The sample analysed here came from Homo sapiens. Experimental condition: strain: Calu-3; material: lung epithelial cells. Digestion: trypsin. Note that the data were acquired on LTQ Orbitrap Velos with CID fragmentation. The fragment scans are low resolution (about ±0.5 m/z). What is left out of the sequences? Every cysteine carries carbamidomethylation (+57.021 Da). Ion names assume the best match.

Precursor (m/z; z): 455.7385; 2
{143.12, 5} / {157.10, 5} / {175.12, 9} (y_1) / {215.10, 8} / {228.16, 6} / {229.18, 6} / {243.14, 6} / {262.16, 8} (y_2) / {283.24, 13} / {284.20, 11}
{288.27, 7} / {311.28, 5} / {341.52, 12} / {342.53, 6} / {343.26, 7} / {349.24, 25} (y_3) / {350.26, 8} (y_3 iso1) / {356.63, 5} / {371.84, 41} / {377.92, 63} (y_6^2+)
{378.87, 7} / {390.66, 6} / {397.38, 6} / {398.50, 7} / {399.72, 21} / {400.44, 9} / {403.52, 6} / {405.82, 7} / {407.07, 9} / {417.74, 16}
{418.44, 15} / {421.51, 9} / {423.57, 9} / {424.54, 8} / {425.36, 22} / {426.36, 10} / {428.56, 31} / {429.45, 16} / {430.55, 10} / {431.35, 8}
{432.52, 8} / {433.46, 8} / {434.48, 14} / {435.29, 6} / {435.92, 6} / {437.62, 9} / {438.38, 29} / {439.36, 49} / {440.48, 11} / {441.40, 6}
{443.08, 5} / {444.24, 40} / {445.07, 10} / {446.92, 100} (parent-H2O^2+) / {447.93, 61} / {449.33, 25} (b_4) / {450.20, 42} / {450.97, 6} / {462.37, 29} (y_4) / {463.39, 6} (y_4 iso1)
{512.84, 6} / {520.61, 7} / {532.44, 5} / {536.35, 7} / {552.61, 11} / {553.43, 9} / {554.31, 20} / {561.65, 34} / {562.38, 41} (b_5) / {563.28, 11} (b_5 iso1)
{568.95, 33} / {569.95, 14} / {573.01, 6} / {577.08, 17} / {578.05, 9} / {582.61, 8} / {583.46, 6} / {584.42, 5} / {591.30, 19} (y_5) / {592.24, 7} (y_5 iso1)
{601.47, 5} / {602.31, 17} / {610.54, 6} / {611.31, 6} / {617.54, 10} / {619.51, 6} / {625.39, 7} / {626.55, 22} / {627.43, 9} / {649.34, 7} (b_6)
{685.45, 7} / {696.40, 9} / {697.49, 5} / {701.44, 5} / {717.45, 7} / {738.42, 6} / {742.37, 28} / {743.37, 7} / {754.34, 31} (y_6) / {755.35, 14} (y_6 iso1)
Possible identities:
- GVYELSSR (99%)
Mods: none; Molecular formula: C39H63N11O14; Calculated monoisotopic mass: 909.4556 Da; Error: +7.5 ppm; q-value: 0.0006; Protein's organism: Homo sapiens; Cleavage: one end was not made by the enzyme